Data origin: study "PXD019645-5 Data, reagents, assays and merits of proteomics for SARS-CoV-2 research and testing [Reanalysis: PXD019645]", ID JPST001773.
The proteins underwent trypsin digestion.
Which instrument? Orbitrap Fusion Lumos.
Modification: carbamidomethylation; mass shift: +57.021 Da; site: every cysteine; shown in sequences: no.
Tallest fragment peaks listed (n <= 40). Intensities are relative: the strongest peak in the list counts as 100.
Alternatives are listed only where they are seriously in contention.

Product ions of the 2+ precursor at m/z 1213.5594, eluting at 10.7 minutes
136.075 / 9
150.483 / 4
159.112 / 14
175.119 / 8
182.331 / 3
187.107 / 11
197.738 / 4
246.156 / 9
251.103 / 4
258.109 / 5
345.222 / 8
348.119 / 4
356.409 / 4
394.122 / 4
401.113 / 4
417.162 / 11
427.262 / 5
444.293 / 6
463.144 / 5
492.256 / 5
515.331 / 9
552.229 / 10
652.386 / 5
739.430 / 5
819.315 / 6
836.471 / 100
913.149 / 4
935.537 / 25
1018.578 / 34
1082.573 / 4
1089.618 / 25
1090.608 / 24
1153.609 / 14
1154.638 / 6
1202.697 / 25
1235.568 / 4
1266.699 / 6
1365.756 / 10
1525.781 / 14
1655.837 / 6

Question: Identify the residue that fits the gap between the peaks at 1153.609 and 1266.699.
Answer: The residue matching the gap of 113.090 is leucine or isoleucine (L/I), residue mass 113.084.

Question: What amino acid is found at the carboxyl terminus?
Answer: Arginine (R)

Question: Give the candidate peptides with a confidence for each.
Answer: SVDDYQECYLAM[+15.9949]VPSHAVVAR 99%

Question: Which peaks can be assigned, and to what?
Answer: {"y1": 175.119, "y2": 246.156, "y3": 345.222, "y4": 444.293, "y5": 515.331, "y6": 652.386, "y7": 739.430, "y8": 836.471, "y9": 935.537, "y10": 1082.573, "y11": 1153.609, "y12": 1266.699, "b2": 187.107, "b4": 417.162, "y4-NH3": 427.262, "y10-CH4SO": 1018.578, "y11-CH4SO": 1089.618, "y12-CH4SO": 1202.697, "y13-CH4SO": 1365.756, "y14-CH4SO": 1525.781, "b7-H2O": 819.315, "a2": 159.112, "int QE": 258.109, "int DDY": 394.122, "int PSHAV": 492.256, "immonium Y": 136.075}

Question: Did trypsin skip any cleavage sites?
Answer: Count: 0.

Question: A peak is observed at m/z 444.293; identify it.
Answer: m/z 444.293 represents y4, namely the last 4 residues (VVAR), charge 1+.

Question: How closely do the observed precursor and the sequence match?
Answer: The calculated m/z is 1213.5594, so the error is 0.0 ppm.

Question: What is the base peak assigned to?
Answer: The ion y8 accounts for m/z 836.471: the last 8 residues (PSHAVVAR), charge 1+.